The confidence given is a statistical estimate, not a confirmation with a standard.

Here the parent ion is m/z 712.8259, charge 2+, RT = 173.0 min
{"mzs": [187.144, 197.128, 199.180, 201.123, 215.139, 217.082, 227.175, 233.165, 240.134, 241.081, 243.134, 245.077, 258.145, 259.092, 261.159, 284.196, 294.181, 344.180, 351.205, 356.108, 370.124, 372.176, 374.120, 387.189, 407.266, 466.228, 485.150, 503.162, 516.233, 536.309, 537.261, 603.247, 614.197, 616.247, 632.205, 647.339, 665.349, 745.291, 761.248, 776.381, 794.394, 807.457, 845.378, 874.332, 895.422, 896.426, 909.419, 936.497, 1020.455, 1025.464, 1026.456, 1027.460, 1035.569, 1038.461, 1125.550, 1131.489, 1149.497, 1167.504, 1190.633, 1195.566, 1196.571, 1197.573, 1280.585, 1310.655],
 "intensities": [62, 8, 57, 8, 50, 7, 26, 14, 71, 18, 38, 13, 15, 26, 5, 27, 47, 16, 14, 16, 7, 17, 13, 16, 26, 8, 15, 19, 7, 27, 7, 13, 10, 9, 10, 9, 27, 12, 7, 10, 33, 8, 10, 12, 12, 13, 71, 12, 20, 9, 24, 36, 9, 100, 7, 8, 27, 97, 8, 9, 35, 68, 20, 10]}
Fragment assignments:
y2 294.181
y3 407.266
y4 536.309
y5 665.349
y6 794.394
y7 909.419
y8 1038.461
y9 1167.504
y10 1280.585
b2 258.145
b3 387.189
b4 516.233
y5-H2O 647.339
y6-H2O 776.381
y8-H2O 1020.455
y9-H2O 1149.497
b2-H2O 240.134
internal LE-CO 215.139
internal ED-CO 217.082
internal LF-CO 233.165
internal EE-H2O 241.081
internal LE 243.134
internal ED 245.077
internal EE 259.092
internal LF 261.159
internal EED-H2O 356.108
internal LEE 372.176
internal EED 374.120
internal EEDE 503.162
Candidates:
#1 (+43.01)-TLEEDEEELFK 0.99
Calculated mass: 1423.6355 Da; Error: +1.2 ppm; Matched intensity: 59%; Backbone bonds with an ion: 9 of 10; Protein match: Ran-specific GTPase-activating protein (RANBP1, P43487); Stretches of unproven order: F10-K11

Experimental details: Material from Homo sapiens was analysed. Proteins were subjected to digestion with trypsin. The fragmentation method was HCD.